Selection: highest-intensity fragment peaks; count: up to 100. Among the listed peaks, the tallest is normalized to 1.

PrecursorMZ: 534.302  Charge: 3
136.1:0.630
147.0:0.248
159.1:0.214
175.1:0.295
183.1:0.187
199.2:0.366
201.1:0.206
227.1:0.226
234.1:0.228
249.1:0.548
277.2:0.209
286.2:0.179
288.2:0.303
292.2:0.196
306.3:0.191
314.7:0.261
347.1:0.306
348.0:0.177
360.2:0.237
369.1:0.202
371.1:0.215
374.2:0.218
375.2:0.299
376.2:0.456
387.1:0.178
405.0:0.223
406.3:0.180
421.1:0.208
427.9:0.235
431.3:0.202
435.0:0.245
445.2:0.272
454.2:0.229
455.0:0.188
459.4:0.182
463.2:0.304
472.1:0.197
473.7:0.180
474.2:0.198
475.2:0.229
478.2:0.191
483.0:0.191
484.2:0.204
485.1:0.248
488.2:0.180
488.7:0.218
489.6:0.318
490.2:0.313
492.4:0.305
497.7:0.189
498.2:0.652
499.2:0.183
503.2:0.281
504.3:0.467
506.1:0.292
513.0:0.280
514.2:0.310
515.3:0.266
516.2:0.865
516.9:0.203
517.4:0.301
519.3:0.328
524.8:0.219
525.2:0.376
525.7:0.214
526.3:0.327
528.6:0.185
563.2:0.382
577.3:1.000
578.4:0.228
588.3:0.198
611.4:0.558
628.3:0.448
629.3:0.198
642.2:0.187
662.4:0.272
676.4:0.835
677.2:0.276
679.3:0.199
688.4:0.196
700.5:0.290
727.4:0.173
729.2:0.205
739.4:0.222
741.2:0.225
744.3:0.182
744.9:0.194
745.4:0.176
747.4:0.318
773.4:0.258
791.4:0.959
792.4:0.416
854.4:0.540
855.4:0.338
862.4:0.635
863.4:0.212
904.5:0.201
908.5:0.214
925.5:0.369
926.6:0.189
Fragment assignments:
y1 +K	147.0
y2 +S	234.1
y3 +L	347.1
y5 +TE	577.3
y6 +V	676.4
y7 +A	747.4
y7++	374.2
y8 +D	862.4
y13++	744.3
b2 +II	227.1
b4 +RD	498.2
b5 +L	611.4
b5++	306.3
b6 +Q	739.4
b7 +D	854.4
b7++	427.9
b8 +A	925.5
b8++	463.2
b9++ +V	513.0
b10++ +T	563.2
b11++ +E	628.3
a2	199.2
b4 iso1	499.2
y5 iso1	578.4
y6 iso1	677.2
b7 iso1	855.4
y8 iso1	863.4
b8 iso1	926.6
Top hit: IIRDLQDAVTELSK
Estimated confidence: 99%
Runners-up: -
Mods: none; Explained intensity: 35%; Bond coverage: 12 of 13; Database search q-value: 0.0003; Protein: FYVE and coiled-coil domain-containing protein 1 (FYCO1, Q9BQS8); Residues: 13-26; Order not fixed by the main ion series: R3-D4

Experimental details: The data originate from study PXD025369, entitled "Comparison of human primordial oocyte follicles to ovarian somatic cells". Sample: Homo sapiens. Conditions of this sample: clinical group: ovarian surgery patients. The proteins had been digested by trypsin. Recorded with HCD fragmentation (instrument: Orbitrap Eclipse). Expect fragment mass errors of up to 0.5 m/z.